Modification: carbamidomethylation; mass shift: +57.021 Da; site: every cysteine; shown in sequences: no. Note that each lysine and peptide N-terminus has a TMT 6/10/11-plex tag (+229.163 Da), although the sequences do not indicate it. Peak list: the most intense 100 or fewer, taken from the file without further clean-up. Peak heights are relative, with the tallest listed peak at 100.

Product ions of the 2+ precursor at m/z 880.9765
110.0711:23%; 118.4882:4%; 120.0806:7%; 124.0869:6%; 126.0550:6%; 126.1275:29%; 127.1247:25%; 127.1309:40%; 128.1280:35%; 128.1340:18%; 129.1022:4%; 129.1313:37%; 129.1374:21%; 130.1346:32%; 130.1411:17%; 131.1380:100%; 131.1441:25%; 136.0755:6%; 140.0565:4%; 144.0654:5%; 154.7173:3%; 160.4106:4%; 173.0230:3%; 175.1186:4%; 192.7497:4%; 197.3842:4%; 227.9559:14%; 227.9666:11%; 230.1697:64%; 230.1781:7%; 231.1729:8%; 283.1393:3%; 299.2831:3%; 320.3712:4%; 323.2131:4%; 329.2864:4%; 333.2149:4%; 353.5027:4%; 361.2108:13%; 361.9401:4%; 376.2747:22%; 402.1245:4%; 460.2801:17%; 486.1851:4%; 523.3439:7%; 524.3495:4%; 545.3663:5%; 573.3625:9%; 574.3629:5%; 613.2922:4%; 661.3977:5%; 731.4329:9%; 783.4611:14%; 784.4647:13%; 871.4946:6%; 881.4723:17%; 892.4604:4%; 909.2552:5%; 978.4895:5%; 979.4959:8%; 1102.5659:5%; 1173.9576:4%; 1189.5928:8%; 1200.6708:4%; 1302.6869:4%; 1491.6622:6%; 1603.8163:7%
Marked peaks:
| m/z | ion |
|---|---|
| 376.2747 | y(1) +K |
| 523.3439 | y(2) +F |
| 783.4611 | y(4) +PY |
| 361.2108 | b(1) +M |
| 460.2801 | b(2) +V |
| 573.3625 | b(3) +L |
| 731.4329 | b(5) +SA |
| 978.4895 | b(7) +CS |
| 333.2149 | a(1) |
| 545.3663 | a(3) |
| 120.0806 | immonium F |
| 136.0755 | immonium Y |
| 230.1697 | whole tag |
| 126.1275 | reporter ion |
| 127.1247 | reporter ion |
| 127.1309 | reporter ion |
| 128.1280 | reporter ion |
| 128.1340 | reporter ion |
| 129.1313 | reporter ion |
| 129.1374 | reporter ion |
| 130.1346 | reporter ion |
| 130.1411 | reporter ion |
| 131.1380 | reporter ion |
| 131.1441 | reporter ion |
| 231.1729 | whole tag 13C |
| 524.3495 | y(2) 13C |
| 574.3629 | b(3) 13C |
| 784.4647 | y(4) 13C |
Sequences that fit: {"MVLSACSPYFK": "99%"}
Chemical formula: C75[13C]8H131N15[15N]2O20S2
Calculated monoisotopic mass: 1759.9407 Da
Precursor error: -1.3 ppm
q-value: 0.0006
Precursor neutral mass: 1759.938 Da

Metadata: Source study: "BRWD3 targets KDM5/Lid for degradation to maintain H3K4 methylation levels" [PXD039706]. This one is from Drosophila melanogaster. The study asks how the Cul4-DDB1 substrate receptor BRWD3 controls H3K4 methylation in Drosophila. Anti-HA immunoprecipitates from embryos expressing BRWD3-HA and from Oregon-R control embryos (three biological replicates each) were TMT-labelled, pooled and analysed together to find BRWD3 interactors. Experimental condition: material: embryos; time: 18-24 h after egg laying; extract: anti-HA immunoprecipitation; mixed conditions: BRWD3-HA IP and Oregon-R control IP, 3 replicates each. Peptides were produced with trypsin as the protease. MS instrument: Orbitrap Fusion | fragmentation: HCD.